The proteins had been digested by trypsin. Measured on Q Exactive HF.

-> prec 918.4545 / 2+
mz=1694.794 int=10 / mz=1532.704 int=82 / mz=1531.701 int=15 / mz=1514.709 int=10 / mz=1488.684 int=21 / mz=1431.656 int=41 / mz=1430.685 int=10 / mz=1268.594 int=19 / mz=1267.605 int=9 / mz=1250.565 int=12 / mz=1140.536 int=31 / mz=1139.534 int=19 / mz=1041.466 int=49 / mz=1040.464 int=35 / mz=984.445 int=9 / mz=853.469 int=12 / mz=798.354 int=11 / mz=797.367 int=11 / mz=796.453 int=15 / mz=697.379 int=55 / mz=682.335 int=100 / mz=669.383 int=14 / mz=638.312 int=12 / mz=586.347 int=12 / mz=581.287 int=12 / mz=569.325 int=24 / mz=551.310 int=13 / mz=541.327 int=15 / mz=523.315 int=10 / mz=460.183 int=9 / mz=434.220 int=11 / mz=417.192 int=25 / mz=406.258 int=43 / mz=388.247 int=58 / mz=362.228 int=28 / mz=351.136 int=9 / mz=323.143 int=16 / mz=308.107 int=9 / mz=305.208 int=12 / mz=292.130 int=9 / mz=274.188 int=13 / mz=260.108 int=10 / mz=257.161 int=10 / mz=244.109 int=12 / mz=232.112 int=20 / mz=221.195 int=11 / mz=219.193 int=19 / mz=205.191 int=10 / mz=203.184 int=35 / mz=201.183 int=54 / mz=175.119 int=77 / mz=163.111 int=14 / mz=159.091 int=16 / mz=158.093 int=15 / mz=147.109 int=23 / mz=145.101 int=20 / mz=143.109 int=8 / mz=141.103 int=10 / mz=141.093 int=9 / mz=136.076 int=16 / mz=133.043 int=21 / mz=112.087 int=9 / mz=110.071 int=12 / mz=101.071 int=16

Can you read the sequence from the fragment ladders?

The precursor has m/z 918.4545 and charge 2+, which gives a neutral mass of 1834.894 Da.

y ions read from the C-terminal end; the starting point is water plus a proton (19.018):
y1 175.119: +156.101 = R
y2 274.188: +99.069 = V
y3 434.220: +160.032 = C(+57.02)
y4 581.287: +147.067 = F
y5 682.335: +101.048 = T
y6 797.367: +115.032 = D
y8 1040.464: +243.097 = a gap that could be D + Q, or E + N, or G + W
y9 1139.534: +99.070 = V
Between the last y ion and the whole peptide (MH+): 696.37 = residues not identified by this step

b ladder as read from the N-terminus, with a proton (1.007) as the base:
b1 406.258: +405.251 = T with the terminal +304.21
b2 569.325: +163.067 = Y
b3 697.379: +128.054 = Q
b4 796.453: +99.074 = V
b5 853.469: +57.016 = G

Given the precursor mass, the b ion at 853.469 and the y ion at 797.367 break bonds that are 186.07 apart: W

Result: [iTRAQ8plex]-TYQVGWDTFC[Carbamidomethyl]VR, 1834.898 Da (calculated).

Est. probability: 99%
Fragment assignments:
mz,ion
101.071,imm. Q
112.087,imm. R-NH3
133.043,imm. C(cam)
136.076,imm. Y
158.093,y1-NH3
159.091,imm. W
175.119,y1
232.112,internal C[Carbamidomethyl]V-CO
244.109,internal GW
257.161,y2-NH3
260.108,internal C[Carbamidomethyl]V
274.188,y2
292.130,internal YQ
308.107,internal FC[Carbamidomethyl]
406.258,b1
417.192,y3-NH3
434.220,y3
460.183,internal GWDT
541.327,a2
551.310,b2-H2O
569.325,b2
581.287,y4
669.383,a3
682.335,y5
697.379,b3
796.453,b4
797.367,y6
853.469,b5
1040.464,y8
1139.534,y9
1250.565,y10-NH3